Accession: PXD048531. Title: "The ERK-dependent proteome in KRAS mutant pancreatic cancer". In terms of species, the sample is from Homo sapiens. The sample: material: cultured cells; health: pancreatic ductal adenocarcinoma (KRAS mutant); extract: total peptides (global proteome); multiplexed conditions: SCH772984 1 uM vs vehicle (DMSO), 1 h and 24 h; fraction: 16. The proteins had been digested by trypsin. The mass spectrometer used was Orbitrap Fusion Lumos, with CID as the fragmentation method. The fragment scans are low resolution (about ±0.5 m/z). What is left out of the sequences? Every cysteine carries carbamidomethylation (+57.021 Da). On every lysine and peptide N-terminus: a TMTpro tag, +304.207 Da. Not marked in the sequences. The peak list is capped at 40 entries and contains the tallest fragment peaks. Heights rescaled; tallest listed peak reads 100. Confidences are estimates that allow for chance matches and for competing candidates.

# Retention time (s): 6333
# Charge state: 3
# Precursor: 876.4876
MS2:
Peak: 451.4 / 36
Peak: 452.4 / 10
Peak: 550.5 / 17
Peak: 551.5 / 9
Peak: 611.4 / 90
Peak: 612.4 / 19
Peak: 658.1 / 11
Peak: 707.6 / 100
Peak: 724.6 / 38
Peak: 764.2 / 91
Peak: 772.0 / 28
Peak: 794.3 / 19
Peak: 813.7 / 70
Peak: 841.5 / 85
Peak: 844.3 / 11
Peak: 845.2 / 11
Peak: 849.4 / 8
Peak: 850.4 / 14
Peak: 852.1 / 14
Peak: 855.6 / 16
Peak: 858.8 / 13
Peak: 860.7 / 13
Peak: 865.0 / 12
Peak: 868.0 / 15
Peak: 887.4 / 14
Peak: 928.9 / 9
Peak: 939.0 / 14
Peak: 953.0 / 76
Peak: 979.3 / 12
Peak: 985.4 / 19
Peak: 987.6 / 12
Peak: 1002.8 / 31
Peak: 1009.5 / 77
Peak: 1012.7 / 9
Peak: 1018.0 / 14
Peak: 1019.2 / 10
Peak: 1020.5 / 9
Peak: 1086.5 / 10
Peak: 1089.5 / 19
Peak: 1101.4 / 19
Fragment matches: y1 451.4, y1+i 452.4, y2 611.4, y2+i 612.4, b10^2 707.6, y3 724.6, b11^2 764.2, b12^2 813.7, y4 887.4, b14^2 953.0, b6 987.6, y5 1002.8, b15^2 1009.5, b16^2 1089.5, y6 1101.4
Leading candidate: VNQNNLQAQVIVDYLCK
ID confidence: good, 90%
Monoisotopic mass: 2626.4398 Da | Precursor error: +0.4 ppm | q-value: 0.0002 | Species: Homo sapiens | Measured neutral mass: 2626.441 Da | Residues whose order the peaks leave open: V1-L6, Q7-V10